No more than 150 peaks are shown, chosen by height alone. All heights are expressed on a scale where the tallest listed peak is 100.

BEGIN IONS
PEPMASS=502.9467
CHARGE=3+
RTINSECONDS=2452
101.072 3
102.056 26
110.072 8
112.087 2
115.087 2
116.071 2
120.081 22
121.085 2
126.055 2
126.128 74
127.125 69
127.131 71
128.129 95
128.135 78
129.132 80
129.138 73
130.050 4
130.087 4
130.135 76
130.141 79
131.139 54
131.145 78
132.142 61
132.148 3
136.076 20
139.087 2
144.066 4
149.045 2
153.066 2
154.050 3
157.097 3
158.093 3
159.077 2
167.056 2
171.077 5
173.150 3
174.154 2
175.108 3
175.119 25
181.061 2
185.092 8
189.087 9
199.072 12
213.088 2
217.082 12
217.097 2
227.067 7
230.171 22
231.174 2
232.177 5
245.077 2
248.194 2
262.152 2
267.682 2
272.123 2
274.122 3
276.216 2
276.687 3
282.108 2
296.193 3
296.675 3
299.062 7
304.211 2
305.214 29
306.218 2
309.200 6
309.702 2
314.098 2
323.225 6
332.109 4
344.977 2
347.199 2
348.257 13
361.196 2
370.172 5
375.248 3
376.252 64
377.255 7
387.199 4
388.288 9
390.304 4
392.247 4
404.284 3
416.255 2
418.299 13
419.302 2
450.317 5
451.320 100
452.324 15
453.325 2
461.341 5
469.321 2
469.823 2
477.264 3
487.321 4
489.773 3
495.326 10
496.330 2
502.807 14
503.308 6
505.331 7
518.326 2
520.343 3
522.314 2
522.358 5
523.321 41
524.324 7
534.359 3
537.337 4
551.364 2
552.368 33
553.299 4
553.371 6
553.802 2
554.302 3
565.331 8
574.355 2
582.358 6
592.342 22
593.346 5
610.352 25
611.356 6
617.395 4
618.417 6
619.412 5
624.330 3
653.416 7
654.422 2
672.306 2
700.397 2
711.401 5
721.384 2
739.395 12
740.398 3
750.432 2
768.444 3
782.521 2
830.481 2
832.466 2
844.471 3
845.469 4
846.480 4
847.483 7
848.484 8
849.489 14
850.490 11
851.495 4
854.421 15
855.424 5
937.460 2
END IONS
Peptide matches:
  [TMTpro]-AFSEDTTK[TMTpro] (99%)
Calculated mass: 1505.8223 Da; Share of listed intensity explained: 78%; Bond coverage: 7 of 7
Peak annotations:
* 102.056 = imm E
* 120.081 = imm F
* 121.085 = imm F isotope
* 126.128 = tag reporter
* 127.125 = tag reporter
* 127.131 = tag reporter
* 128.129 = tag reporter
* 128.135 = tag reporter
* 129.132 = tag reporter
* 129.138 = tag reporter
* 130.135 = tag reporter
* 130.141 = tag reporter
* 131.139 = tag reporter
* 131.145 = tag reporter
* 132.142 = tag reporter
* 132.148 = tag reporter
* 189.087 = int(SE-CO)
* 199.072 = int(SE-H2O)
* 217.082 = int(SE)
* 227.067 = int(ED-H2O)
* 245.077 = int(ED)
* 267.682 = y2-H2O++
* 276.687 = y2++
* 305.214 = intact tag
* 306.218 = intact tag isotope
* 314.098 = int(SED-H2O)
* 332.109 = int(SED)
* 348.257 = a1
* 376.252 = b1
* 377.255 = b1 isotope
* 451.320 = y1
* 452.324 = y1 isotope
* 453.325 = y1 2nd isotope
* 495.326 = a2
* 496.330 = a2 isotope
* 523.321 = b2
* 524.324 = b2 isotope
* 534.359 = y2-H2O
* 552.368 = y2
* 553.371 = y2 isotope
* 582.358 = a3
* 592.342 = b3-H2O
* 593.346 = b3-H2O isotope
* 610.352 = b3
* 611.356 = b3 isotope
* 653.416 = y3
* 654.422 = y3 isotope
* 711.401 = a4
* 721.384 = b4-H2O
* 739.395 = b4
* 740.398 = b4 isotope
* 750.432 = y4-H2O
* 768.444 = y4
* 854.421 = b5
* 855.424 = b5 isotope
* 937.460 = b6-H2O

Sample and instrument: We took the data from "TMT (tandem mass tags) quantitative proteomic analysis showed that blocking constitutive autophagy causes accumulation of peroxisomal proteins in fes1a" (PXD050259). Material from Arabidopsis thaliana was analysed. Nine-day-old seedlings were lysed in SDT buffer, digested with trypsin by FASP, and 100 µg peptides per sample were TMT-labelled. The pooled peptides were fractionated and analysed by LC-MS/MS on a Q Exactive HF. The sample: material: seedlings; medium: MS solid medium. Enzyme: trypsin. Spectra were recorded on Q Exactive HF using HCD fragmentation.